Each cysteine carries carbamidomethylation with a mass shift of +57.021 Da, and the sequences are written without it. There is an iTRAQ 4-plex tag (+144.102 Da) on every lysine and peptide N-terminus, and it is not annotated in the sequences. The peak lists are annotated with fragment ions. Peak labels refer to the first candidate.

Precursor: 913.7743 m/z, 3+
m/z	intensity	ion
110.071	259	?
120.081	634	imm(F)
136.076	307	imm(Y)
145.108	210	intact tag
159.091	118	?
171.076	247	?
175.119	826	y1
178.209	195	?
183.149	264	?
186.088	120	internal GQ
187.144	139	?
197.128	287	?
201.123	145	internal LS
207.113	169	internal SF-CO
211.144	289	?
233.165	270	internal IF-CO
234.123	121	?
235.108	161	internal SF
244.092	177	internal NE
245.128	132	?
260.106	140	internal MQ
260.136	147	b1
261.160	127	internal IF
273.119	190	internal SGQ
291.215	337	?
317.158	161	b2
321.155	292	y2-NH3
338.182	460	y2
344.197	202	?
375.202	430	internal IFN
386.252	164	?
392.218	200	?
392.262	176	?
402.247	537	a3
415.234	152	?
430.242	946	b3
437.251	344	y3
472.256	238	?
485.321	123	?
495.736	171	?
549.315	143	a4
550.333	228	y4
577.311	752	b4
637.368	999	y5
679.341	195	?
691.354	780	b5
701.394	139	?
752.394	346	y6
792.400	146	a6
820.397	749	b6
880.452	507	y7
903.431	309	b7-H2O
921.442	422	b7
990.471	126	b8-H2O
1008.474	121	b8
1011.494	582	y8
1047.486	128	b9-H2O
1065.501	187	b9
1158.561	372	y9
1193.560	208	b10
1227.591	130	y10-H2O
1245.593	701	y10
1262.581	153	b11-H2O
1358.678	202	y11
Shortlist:
#1 N[Deamidated]GIFNETSGQSTLSFMQDSLVYR	confident, 99%
PTMs: deamidation on N1
Monoisotopic mass: 2738.2979 Da
Error: +1.1 ppm
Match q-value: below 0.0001
Species: Mus musculus
Neutral mass: 2738.301 Da

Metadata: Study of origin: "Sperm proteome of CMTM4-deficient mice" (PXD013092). The sample was prepared from Mus musculus. Sample details: material: sperm; itraq mix: Cmtm4 knockout and wild type. The digest was prepared with trypsin. Spectra were acquired on Q Exactive.